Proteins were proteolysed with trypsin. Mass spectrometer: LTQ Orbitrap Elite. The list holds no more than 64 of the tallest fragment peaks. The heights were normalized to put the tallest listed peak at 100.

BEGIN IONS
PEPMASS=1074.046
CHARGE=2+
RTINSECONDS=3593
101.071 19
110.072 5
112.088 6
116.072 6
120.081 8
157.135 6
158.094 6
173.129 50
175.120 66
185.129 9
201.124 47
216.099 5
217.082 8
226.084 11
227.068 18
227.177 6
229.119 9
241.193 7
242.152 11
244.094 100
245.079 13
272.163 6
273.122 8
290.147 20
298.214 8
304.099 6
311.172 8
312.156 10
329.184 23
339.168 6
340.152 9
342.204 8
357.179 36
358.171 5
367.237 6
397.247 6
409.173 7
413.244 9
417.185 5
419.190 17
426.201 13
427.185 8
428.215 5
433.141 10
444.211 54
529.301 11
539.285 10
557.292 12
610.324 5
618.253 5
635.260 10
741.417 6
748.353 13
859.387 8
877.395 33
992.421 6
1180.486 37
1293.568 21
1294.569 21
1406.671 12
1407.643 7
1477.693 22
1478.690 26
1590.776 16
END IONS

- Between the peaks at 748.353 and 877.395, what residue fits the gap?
  For a gap of 129.042, the match is glutamate (E), with residue mass 129.043.

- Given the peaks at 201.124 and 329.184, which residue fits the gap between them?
  Gap: 128.060 | Match: glutamine (Q) | Residue mass: 128.059

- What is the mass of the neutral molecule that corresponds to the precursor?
  A neutral mass of 2146.077 Da follows from (m/z − 1.00728) × 2.

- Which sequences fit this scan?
  SLQDIIAILGMDELSEEDR (0.99)

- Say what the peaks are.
  101.071 (Q immonium), 112.088 (R-NH3 immonium), 157.135 (internal IA-CO), 158.094 (y(1)-NH3), 173.129 (a(2)), 175.120 (y(1)), 185.129 (internal IA), 201.124 (b(2)), 216.099 (internal QD-CO), 217.082 (internal SE), 227.068 (internal DE-H2O), 227.177 (internal II), 229.119 (internal DI), 242.152 (internal LQ), 244.094 (internal QD), 245.079 (internal DE), 273.122 (y(2)-NH3), 290.147 (y(2)), 298.214 (internal IIA), 304.099 (internal GMD), 311.172 (b(3)-H2O), 312.156 (b(3)-NH3), 329.184 (b(3)), 342.204 (internal DII), 357.179 (internal LQD), 413.244 (internal DIIA), 417.185 (internal LGMD), 419.190 (y(3)), 426.201 (b(4)-H2O), 427.185 (b(4)-NH3), 433.141 (internal GMDE), 444.211 (b(4)), 529.301 (a(5)), 539.285 (b(5)-H2O), 557.292 (b(5)), 635.260 (y(5)), 741.417 (b(7)), 748.353 (y(6)), 859.387 (y(7)-H2O), 877.395 (y(7)), 992.421 (y(8)), 1180.486 (y(10)), 1293.568 (y(11)), 1294.569 (y(11) isotope), 1477.693 (y(13)), 1478.690 (y(13) isotope), 1590.776 (y(14))

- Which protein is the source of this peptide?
  ATP synthase subunit beta (CSKR_107118, A0A8T1MTZ3, Clonorchis sinensis), residues 427 to 445; the same sequence is also encoded elsewhere (other genes: 1).

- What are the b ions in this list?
  b2, b3, b4, b5 and b7.